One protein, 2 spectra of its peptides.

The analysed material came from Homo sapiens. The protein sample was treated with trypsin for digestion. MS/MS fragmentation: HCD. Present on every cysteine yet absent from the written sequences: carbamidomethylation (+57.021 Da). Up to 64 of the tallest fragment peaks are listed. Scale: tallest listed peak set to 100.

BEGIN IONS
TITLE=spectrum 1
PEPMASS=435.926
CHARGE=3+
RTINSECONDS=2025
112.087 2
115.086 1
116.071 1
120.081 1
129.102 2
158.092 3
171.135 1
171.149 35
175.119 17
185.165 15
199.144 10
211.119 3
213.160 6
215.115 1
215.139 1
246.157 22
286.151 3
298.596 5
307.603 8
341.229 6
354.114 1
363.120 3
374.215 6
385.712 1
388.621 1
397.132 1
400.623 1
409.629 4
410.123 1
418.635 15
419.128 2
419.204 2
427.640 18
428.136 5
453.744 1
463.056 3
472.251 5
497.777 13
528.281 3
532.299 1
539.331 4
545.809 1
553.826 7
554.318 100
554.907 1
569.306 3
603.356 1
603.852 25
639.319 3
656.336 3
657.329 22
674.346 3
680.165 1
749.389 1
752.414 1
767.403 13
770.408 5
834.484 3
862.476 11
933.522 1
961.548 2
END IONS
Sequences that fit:
1) VVIARPTPPQ[Deamidated]AR (confident, 99%)
Peak identities: 175.119 is y1, 246.157 is y2, 472.251 is y4, 569.306 is y5, 767.403 is y7, 497.777 is y9++, 554.318 is y10++, 603.852 is y11++, 199.144 is b2, 158.092 is y1-NH3, 749.389 is y7-H2O, 453.744 is y8-NH3++, 545.809 is y10-NH3++, 171.149 is a2, 185.165 is int. VI-CO, 213.160 is int. VI, 341.229 is int. IAR, 112.087 is Imm-R-NH3

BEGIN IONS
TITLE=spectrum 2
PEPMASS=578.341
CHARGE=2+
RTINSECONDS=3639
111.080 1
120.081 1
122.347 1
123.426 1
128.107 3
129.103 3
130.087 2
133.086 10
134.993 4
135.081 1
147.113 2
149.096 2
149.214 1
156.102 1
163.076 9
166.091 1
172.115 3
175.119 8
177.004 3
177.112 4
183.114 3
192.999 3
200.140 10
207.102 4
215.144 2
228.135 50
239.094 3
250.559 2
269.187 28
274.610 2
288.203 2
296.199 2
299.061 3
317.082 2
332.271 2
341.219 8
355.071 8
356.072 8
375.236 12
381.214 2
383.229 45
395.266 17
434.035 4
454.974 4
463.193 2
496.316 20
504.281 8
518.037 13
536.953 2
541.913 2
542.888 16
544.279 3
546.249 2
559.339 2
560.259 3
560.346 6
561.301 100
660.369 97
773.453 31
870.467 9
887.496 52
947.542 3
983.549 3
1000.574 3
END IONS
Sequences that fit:
1) [Acetyl]-LINLVGESLR (confident, 99%)
Peak identities: 175.119 is y1, 288.203 is y2, 375.236 is y3, 504.281 is y4, 561.301 is y5, 660.369 is y6, 773.453 is y7, 887.496 is y8, 1000.574 is y9, 156.102 is b1, 269.187 is b2, 383.229 is b3, 496.316 is b4, 544.279 is y5-NH3, 870.467 is y8-NH3, 983.549 is y9-NH3, 128.107 is a1, 200.140 is int. IN-CO, 228.135 is int. IN, 341.219 is int. INL

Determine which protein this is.
Large proline-rich protein BAG6 (BAG6, P46379).

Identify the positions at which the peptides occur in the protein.
LINLVGESLR (322-331), VVIARPTPPQAR (502-513).

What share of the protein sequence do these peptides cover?
The covered part amounts to 22 of 1132 residues (2%).